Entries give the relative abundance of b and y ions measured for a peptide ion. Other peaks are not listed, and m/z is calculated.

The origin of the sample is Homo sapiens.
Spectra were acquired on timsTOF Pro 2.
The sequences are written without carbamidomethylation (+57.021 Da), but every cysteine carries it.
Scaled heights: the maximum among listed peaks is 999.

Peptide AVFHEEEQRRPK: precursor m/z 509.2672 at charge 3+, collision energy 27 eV
342.717 372 y5++
471.759 500 y7++
536.281 563 y8++
563.767 416 b9++
604.810 999 y9++
678.344 807 y10++
684.426 288 y5
727.879 236 y11++
842.368 140 b7

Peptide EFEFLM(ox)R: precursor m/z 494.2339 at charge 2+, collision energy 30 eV
322.154 709 y2
406.161 154 b3
435.238 726 y3
582.307 999 y4
711.349 632 y5

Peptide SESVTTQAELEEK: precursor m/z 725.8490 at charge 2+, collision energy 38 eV
304.114 576 b3
403.182 870 b4
405.198 635 y3
504.230 411 b5
518.282 799 y4
647.325 740 y5
718.362 799 y6
846.420 917 y7
947.468 952 y8
1048.516 999 y9
1147.584 259 y10
1175.543 729 b11
1234.616 681 y11
1363.659 106 y12

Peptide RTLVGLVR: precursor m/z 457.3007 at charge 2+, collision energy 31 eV
371.240 184 b3
444.293 215 y4
527.330 484 b5
543.361 447 y5
640.414 539 b6
656.445 539 y6
739.482 429 b7
757.493 999 y7

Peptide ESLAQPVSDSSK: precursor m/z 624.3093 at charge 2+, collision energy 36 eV
330.166 430 b3
401.203 532 b4
436.204 299 y4
523.236 331 y5
622.304 247 y6
626.314 243 b6
719.357 999 y7
812.415 406 b8
847.416 425 y8
918.453 229 y9

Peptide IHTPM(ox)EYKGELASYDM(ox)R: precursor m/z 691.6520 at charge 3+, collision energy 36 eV
251.150 766 b2
322.154 555 y2
437.181 866 y3
593.282 888 y10++
596.286 644 b5
601.779 999 b10++
687.277 677 y5
725.329 344 b6
737.356 377 b13++
758.314 355 y6
812.853 943 y13++
861.379 888 y14++
871.398 755 y7
876.401 644 b15++
888.392 444 b7
911.903 555 y15++
980.432 755 y16++
1000.440 311 y8
1016.487 100 b8
1057.462 833 y9
1315.635 100 b11

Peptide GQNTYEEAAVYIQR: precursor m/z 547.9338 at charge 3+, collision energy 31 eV
300.130 999 b3
416.262 592 y3
564.241 892 b5
579.325 931 y4
678.393 834 y5
693.284 534 b6
749.430 699 y6
820.468 611 y7
822.326 621 b7
893.364 485 b8
949.510 204 y8
964.401 466 b9
1078.553 621 y9

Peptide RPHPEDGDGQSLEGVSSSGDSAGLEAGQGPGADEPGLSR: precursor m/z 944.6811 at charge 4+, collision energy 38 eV
254.161 394 b2
499.749 553 y10++
528.259 401 y11++
529.309 189 y5
592.289 636 y12++
620.799 764 y13++
645.297 538 b12++
656.318 999 y14++
658.352 325 y6
709.818 310 b13++
732.342 492 b6
738.329 620 b14++
773.379 757 y7
787.863 848 b15++
918.411 469 b18++
942.440 923 y20++
998.490 386 y10
1004.436 545 b20++
1047.952 477 b21++
1055.512 401 y11
1083.470 545 b22++
1089.471 318 b10
1101.499 379 y24++
1111.981 530 b23++
1168.523 643 b24++
1233.044 340 b25++
1240.592 553 y13
1244.065 583 y27++
1297.073 310 b27++
1361.103 333 b28++
1389.614 878 b29++
1553.755 340 y16
1644.722 68 y35++

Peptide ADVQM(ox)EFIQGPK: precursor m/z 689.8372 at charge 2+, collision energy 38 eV
301.187 738 y3
542.330 738 y5
689.398 531 y6
818.441 999 y7
950.429 234 b8
965.476 279 y8
1078.487 378 b9
1093.535 180 y9

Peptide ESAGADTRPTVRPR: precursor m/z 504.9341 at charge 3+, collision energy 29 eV
491.799 668 y8++
549.312 999 y9++
584.831 336 y10++
613.342 481 y11++
648.860 440 y12++
692.376 424 y13++
725.442 626 y6

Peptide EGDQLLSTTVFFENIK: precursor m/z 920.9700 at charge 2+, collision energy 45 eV
302.098 261 b3
503.282 280 y4
543.241 383 b5
650.351 999 y5
656.325 504 b6
743.357 290 b7
797.419 476 y6
844.405 126 b8
896.488 360 y7
997.535 373 y8
1044.521 331 b10
1098.583 182 y9
1185.615 350 y10
1191.589 182 b11
1298.699 215 y11
1411.783 369 y12

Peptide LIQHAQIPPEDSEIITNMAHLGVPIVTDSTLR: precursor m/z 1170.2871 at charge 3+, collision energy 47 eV
492.293 376 b4
563.330 448 b5
691.389 519 b6
692.357 999 y6
704.401 639 y13++
804.473 464 b7
805.440 496 y15++
1001.563 480 y9
1016.014 591 b18++
1100.631 559 y10
1120.062 431 b20++
1134.107 519 y21++
1157.652 320 y11
1176.604 567 b21++
1256.142 392 y23++
1353.194 72 y25++
1409.736 536 y26++

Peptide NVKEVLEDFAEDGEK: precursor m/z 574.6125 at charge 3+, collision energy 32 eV
333.177 650 y3
398.180 999 y7++
448.204 831 y4
471.256 489 b4
570.325 678 b5
577.246 328 y5
648.284 999 y6
683.409 587 b6
795.352 363 y7
804.394 887 y14++
812.451 168 b7
910.379 391 y8
927.478 433 b8
1039.422 426 y9
1152.505 70 y10

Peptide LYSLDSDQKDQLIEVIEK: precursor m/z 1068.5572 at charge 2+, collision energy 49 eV
364.187 779 b3
389.239 758 y3
488.308 659 y4
592.298 263 b5
617.350 999 y5
1086.604 373 y9
1214.699 538 y10